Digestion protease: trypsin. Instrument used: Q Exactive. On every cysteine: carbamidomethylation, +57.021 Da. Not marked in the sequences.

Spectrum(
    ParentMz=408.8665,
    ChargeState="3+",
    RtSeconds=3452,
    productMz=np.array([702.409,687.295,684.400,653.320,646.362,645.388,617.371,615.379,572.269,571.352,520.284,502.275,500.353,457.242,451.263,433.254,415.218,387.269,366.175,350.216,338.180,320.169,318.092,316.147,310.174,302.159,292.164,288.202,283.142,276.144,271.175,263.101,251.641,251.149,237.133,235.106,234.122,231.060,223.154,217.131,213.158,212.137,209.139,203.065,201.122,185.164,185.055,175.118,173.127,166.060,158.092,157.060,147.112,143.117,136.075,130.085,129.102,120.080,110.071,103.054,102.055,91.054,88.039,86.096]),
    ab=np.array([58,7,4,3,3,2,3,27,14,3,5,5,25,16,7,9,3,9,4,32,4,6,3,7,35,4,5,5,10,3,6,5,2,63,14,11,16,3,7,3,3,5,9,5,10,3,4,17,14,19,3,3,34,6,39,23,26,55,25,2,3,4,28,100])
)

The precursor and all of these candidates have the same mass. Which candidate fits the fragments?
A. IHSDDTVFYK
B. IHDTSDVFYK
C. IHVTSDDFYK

Answer: C
Matched b and y ions: 5 for A, 5 for B and 9 for C.

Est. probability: 0.99
Peaks accounted for: immonium L/I = 86.096; immonium D = 88.039; immonium H = 110.071; immonium F = 120.080; y1-H2O = 129.102; y1-NH3 = 130.085; immonium Y = 136.075; y1 = 147.112; int. VT-CO = 173.127; int. SD-H2O = 185.055; int. VT = 201.122; int. SD = 203.065; int. HV-CO = 209.139; b4-H2O++ = 217.131; a2 = 223.154; int. DD = 231.060; int. DF-CO = 235.106; int. HV = 237.133; b2 = 251.149; int. DF = 263.101; y2-H2O = 292.164; y2 = 310.174; int. SDD = 318.092; int. HVT-H2O = 320.169; int. HVT = 338.180; b3 = 350.216; b4-H2O = 433.254; b4 = 451.263; y3 = 457.242; b5-H2O = 520.284; y4 = 572.269; b6 = 653.320; y5 = 687.295